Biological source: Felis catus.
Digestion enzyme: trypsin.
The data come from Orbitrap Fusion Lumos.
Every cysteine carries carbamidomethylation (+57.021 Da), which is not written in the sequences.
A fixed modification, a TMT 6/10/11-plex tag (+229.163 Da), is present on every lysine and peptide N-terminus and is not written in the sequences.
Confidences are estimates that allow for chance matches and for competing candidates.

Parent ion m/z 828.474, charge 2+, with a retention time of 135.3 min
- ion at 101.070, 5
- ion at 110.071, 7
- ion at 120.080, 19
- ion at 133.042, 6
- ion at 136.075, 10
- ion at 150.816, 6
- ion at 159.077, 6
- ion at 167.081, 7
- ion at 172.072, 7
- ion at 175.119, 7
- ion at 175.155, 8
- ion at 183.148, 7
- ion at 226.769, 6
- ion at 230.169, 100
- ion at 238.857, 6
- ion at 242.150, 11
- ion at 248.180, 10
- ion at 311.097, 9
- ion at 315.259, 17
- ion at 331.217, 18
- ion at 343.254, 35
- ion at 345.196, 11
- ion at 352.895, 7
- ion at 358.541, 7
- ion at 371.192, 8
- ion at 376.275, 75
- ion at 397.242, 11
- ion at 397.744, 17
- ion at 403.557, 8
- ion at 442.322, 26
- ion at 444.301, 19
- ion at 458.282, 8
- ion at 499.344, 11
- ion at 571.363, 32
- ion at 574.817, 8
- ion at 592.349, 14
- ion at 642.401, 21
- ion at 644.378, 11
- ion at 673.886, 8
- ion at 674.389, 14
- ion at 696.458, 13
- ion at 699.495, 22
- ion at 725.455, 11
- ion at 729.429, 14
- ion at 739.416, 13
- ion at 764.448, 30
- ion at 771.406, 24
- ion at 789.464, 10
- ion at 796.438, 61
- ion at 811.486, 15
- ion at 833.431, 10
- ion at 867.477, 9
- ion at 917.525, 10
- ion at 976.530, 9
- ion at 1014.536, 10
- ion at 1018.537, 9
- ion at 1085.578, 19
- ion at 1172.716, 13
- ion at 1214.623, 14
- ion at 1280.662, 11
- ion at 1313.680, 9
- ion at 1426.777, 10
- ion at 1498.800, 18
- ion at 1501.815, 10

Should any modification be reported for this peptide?
Yes, the peptide carries deamidation on Q3.

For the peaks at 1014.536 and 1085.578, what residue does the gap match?
Subtraction gives 71.042, which matches the residue mass of alanine (A) (71.037).

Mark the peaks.
101.070 (Q immonium), 120.080 (F immonium), 230.169 (cleaved tag), 315.259 (a1+), 343.254 (b1+), 376.275 (y1+), 442.322 (b2+), 571.363 (b3+), 592.349 (y3+), 642.401 (b4+), 739.416 (y4+), 789.464 (b5+), 867.477 (y5+), 917.525 (b6+), 1014.536 (y6+), 1085.578 (y7+), 1214.623 (y8+), 1280.662 (b9+), 1313.680 (y9+)

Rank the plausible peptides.
LVQ(+0.98)AFQFTDK (0.99)